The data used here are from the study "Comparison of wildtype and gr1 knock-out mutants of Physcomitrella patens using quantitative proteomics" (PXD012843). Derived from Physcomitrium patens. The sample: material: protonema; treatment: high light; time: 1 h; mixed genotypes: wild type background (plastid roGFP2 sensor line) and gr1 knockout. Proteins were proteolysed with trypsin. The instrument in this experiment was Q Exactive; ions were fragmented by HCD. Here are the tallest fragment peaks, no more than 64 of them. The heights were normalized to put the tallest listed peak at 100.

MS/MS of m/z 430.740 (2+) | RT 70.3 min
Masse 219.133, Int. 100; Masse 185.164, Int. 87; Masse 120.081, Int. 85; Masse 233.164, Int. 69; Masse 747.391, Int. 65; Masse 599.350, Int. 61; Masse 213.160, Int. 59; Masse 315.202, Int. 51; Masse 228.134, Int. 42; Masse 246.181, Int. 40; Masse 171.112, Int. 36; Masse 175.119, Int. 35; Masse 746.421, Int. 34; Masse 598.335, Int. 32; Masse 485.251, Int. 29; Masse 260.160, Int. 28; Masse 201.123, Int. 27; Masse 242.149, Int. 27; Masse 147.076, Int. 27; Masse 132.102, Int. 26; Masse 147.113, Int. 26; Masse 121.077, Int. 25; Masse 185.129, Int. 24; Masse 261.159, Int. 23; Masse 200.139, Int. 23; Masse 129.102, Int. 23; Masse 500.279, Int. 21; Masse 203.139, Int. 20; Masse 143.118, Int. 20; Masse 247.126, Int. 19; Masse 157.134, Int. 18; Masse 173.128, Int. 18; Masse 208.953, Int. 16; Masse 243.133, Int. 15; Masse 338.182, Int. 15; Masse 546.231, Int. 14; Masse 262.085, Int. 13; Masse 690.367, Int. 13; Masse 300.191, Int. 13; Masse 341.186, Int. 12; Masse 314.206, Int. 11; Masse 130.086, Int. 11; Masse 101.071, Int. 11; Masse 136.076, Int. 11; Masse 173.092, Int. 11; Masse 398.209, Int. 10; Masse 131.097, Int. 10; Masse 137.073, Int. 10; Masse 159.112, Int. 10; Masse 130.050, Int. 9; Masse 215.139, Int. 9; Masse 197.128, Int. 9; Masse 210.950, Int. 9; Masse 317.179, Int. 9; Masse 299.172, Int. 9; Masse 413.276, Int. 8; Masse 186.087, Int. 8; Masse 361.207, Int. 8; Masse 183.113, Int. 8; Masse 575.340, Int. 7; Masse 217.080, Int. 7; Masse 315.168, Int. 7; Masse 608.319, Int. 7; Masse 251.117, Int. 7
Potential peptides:
1. IGDTIDVK (99%)
PTMs: none
Formula: C37H65N9O14
Calculated mass: 859.4651 Da
Matched intensity: 16%
Bonds covered: 6 of 7
Neutral mass: 859.465 Da
Residues the ladder does not order: T4-I5
Labelled peaks:
  129.102 y1-H2O
  130.086 y1-NH3
  143.118 a2
  147.113 y1
  171.112 b2
  246.181 y2
  361.207 y3
  575.340 y5
  690.367 y6
  747.391 y7